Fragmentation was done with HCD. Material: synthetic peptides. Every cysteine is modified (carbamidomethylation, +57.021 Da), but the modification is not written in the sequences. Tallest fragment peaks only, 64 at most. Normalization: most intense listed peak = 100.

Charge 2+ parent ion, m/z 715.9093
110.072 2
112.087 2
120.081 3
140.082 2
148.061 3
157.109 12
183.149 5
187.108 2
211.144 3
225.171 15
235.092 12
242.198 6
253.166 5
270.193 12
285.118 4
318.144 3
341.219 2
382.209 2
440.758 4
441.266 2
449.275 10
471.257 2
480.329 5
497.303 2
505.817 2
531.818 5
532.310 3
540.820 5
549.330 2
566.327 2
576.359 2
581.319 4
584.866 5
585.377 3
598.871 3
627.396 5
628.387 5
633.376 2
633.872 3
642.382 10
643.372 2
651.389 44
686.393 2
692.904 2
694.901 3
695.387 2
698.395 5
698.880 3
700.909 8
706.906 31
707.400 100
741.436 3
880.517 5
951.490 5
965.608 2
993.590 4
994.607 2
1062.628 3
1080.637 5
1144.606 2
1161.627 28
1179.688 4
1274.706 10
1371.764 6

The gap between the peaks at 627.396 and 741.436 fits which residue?
The gap amounts to 114.040; the matching residue is asparagine (N) at residue mass 114.043.

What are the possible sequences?
RLPIFNRISVSE
Confidence in the match: secure

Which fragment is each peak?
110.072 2 ?
112.087 2 R-NH3 immonium
120.081 3 F immonium
140.082 2 ?
148.061 3 y1
157.109 12 ?
183.149 5 int. LP-CO
187.108 2 int. SV
211.144 3 int. LP
225.171 15 ?
235.092 12 y2
242.198 6 a2
253.166 5 b2-NH3
270.193 12 b2
285.118 4 ?
318.144 3 ?
341.219 2 ?
382.209 2 ?
440.758 4 b7-NH3++
441.266 2 ?
449.275 10 b7++
471.257 2 ?
480.329 5 b4
497.303 2 b8-NH3++
505.817 2 b8++
531.818 5 ?
532.310 3 ?
540.820 5 b9-NH3++
549.330 2 b9++
566.327 2 ?
576.359 2 ?
581.319 4 y10++
584.866 5 ?
585.377 3 ?
598.871 3 b10++
627.396 5 b5
628.387 5 ?
633.376 2 b11-H2O++
633.872 3 b11-NH3++
642.382 10 b11++
643.372 2 ?
651.389 44 ?
686.393 2 ?
692.904 2 ?
694.901 3 ?
695.387 2 ?
698.395 5 ?
698.880 3 ?
700.909 8 ?
706.906 31 p-H2O++
707.400 100 p-NH3++
741.436 3 b6
880.517 5 b7-NH3
951.490 5 y8
965.608 2 ?
993.590 4 b8-NH3
994.607 2 ?
1062.628 3 ?
1080.637 5 b9-NH3
1144.606 2 y10-NH3
1161.627 28 y10
1179.688 4 b10-NH3
1274.706 10 y11
1371.764 6 ?